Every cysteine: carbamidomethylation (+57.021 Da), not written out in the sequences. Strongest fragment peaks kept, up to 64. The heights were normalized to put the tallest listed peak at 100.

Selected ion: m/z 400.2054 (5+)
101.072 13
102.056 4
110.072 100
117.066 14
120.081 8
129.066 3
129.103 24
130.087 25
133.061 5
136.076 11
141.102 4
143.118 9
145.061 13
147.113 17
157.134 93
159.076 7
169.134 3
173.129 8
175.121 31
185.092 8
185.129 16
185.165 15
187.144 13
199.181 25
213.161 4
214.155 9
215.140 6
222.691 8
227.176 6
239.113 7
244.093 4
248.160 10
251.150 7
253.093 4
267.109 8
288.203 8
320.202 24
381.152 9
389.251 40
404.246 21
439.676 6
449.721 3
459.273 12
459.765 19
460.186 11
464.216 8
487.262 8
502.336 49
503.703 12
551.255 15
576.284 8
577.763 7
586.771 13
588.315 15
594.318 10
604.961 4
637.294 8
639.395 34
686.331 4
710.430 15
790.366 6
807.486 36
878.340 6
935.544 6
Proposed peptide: ALSGTNHEHDQPAHLTLR [0.99]
Modified residues: none
Chemical formula: C84H133N29O28
Calculated monoisotopic mass: 1995.9875 Da
Protein's organism: Homo sapiens
Measured neutral mass: 1995.991 Da
Residues the ladder does not order: A1-L2, S3-E8, H9-D10
Assigned peaks:
101.072: imm(Q)
102.056: imm(E)
110.072: imm(H)
117.066: internal-SG-CO
145.061: internal-SG
157.134: a_2
159.076: internal-GT
175.121: y_1
185.129: b_2
187.144: internal-LT-CO
215.140: internal-LT
239.113: internal-HE-CO
244.093: internal-DQ
251.150: internal-HL
253.093: internal-HD
267.109: internal-HE
288.203: y_2
320.202: y_5^2
381.152: internal-NHE
389.251: y_3
404.246: y_7^2
459.273: y_8-H2O^2
459.765: y_8-NH3^2
502.336: y_4
594.318: y_10^2
604.961: y_16^3
639.395: y_5
710.430: y_6
807.486: y_7
935.544: y_8

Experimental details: Sample: Homo sapiens. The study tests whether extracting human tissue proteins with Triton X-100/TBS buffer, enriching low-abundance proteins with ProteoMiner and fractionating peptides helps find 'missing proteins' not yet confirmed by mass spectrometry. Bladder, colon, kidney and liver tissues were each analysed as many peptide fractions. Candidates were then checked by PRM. Recorded for this sample: material: liver tissue; method: LC-MS/MS, Q Exactive HF. Method used for fragmentation: HCD.